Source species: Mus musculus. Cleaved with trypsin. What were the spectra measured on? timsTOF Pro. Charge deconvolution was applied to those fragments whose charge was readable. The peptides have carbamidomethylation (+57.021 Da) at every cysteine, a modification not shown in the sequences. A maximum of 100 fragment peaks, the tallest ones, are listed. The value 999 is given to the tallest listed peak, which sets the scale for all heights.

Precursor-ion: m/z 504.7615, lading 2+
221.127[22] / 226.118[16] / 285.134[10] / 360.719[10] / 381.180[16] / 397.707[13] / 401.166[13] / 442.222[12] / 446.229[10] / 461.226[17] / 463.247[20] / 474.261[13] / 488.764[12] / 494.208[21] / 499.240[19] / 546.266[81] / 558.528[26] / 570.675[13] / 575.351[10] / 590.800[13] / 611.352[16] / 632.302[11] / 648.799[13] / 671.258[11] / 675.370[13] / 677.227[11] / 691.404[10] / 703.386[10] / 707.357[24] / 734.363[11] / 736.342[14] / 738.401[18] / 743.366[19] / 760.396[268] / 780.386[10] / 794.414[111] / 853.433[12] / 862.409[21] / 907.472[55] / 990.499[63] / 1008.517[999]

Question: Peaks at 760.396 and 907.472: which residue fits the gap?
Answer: The separation is 147.076, consistent with phenylalanine (F) at residue mass 147.068.

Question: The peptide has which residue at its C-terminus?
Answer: Lysine (K)

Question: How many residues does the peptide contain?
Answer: It has 7 residues.

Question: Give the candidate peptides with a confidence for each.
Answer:
- TFK(+86.04)FHDK - 0.90

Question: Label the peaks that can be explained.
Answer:
- y_4, 546.266
- y_5, 760.396
- y_6, 907.472
- b_3, 463.247
- b_6, 862.409
- y_5-NH3, 743.366
- b_3-NH3, 446.229
- a_2, 221.127
- p, 1008.517

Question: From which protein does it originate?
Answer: U4/U6 small nuclear ribonucleoprotein Prp3 (Prpf3, Q922U1), residues 326 to 332.

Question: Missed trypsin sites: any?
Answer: The peptide contains none.

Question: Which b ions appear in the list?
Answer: b3 and b6.